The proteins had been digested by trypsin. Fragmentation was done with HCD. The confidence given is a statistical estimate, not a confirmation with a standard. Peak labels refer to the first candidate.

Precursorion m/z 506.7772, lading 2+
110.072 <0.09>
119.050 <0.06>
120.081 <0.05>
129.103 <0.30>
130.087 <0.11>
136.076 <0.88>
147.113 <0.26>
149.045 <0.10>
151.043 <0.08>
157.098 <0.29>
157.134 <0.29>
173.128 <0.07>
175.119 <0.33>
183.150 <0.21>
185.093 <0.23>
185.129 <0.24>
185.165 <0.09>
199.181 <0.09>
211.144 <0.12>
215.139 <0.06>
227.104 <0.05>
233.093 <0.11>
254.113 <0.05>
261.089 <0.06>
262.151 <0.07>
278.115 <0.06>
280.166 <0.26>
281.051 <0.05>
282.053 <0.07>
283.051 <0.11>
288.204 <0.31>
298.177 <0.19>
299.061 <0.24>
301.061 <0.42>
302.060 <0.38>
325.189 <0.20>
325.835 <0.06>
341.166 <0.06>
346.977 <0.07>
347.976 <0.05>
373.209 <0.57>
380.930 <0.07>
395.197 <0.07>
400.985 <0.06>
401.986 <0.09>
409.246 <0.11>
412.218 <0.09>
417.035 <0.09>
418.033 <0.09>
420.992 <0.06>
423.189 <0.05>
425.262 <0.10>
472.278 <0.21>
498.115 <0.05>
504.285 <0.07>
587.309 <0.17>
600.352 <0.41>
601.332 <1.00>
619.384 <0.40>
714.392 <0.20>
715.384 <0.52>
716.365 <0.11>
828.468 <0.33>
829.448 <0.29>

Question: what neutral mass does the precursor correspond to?
Neutral mass: 1011.540 Da; formula: (m/z − 1.00728) × 2.

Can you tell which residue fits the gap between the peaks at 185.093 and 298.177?
The spacing of 113.084 matches leucine or isoleucine (L/I), whose residue mass is 113.084.

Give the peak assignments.
175.119 = y1; 288.204 = y2; 504.285 = y4; 601.332 = y5; 715.384 = y6; 828.468 = y7; 185.093 = b2; 298.177 = b3; 412.218 = b4; 280.166 = b3-H2O; 395.197 = b4-NH3; 157.098 = a2; 325.189 = int. PLN

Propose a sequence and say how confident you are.
SPLNPSQ[Deamidated]LR
Confidence in the match: very likely
Alternative assignments: SPLN[Deamidated]PSQLR - long shot

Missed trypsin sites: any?
No site was missed.

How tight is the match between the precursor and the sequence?
The error is +4.9 ppm, given a calculated m/z of 506.7747.

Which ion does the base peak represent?
m/z 601.332, ion y5, the last 5 residues (PSQLR), charge 1+.

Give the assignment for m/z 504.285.
mz=504.285; ion=y4; description=the last 4 residues (SQLR), charge 1+